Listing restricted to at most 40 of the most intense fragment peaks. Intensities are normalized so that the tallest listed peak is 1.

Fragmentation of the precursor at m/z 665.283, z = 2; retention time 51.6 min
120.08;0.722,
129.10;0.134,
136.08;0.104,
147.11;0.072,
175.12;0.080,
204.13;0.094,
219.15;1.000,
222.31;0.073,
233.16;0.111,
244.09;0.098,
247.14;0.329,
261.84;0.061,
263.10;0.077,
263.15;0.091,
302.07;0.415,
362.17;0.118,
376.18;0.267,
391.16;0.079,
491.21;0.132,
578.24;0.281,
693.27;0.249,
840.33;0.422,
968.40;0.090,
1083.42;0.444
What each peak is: 147.11 is y1, 204.13 is y2, 376.18 is y4, 491.21 is y5, 578.24 is y6, 693.27 is y7, 840.33 is y8, 968.40 is y9, 1083.42 is y10, 247.14 is b2, 362.17 is b3, 129.10 is y1-H2O, 219.15 is a2, 244.09 is internal-DQ, 263.10 is internal-FD, 391.16 is internal-FDQ, 120.08 is imm(F)
Putative peptide: VFDQFDSN(+0.98)GDGK, 99%
Modified residues: deamidation on N8
Elemental formula: C57H80N14O23
Theoretical neutral mass: 1328.5521 Da
Share of listed intensity explained: 83%
Cleavages seen: 9 of 11
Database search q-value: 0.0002
From protein: Probable calcium-binding protein CML27 (CML27, Q9LE22)
Protein positions: 27-38
Stretches of unproven order: V1-F2, G9-D10

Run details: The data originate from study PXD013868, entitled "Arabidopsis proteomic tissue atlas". The sample is from Arabidopsis thaliana. Recorded for this sample: strain: Columbia-0; genotype: wild type. Proteolytic enzyme: trypsin. The peptide ions were fragmented by HCD; the mass spectrometer was Q Exactive HF.